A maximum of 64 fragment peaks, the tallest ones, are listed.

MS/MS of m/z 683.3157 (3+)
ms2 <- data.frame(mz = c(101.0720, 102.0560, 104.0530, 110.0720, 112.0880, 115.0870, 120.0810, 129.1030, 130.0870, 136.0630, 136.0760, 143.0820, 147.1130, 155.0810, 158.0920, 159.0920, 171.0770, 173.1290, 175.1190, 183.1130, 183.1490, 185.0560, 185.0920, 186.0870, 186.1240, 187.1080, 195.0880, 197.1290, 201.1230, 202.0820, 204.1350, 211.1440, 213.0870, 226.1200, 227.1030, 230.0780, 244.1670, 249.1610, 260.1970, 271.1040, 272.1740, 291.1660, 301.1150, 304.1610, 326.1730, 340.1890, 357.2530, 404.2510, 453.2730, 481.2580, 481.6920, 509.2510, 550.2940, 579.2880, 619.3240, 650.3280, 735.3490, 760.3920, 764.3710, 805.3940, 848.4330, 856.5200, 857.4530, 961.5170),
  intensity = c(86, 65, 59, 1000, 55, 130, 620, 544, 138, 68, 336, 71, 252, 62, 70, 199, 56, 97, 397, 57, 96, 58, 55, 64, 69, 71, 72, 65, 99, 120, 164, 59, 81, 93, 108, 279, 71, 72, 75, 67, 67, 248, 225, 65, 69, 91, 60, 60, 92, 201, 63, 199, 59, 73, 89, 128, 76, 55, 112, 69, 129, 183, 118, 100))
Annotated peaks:
175.1190 y1 +R
304.1610 y2 +E
579.2880 y4 +FQ
650.3280 y5 +A
764.3710 y6 +N
230.0780 b2 +DN
301.1150 b3 +A
158.0920 y1-NH3
202.0820 a2
101.0720 immonium Q
102.0560 immonium E
112.0880 immonium R-NH3
120.0810 immonium F
136.0760 immonium Y
Matches:
* DNAIYSSLSDAFNAFQER, strong, 90%
Modifications: none; Elemental formula: C89H130N24O32; Theoretical neutral mass: 2046.9283 Da; Protein: Mitochondrial import receptor subunit tom40 (tom40, P24391); Location: 15-32

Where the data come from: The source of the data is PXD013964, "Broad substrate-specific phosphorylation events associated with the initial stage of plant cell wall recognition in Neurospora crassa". Biological source: Neurospora crassa. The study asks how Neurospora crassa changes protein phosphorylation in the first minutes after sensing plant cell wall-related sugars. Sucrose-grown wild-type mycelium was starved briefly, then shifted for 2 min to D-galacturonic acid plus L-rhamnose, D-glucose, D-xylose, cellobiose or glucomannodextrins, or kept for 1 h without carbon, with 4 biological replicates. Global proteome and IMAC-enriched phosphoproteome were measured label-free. The sample: strain: FGSC 2489; genotype: wild type; medium: Vogel's salts, pre-grown on 2% sucrose; treatment: glucomannodextrins; dose: 2 mM; time: 2 minute; extract: IMAC phosphopeptide enrichment. Protein digestion was performed with trypsin. Tandem mass spectra were obtained on Q Exactive.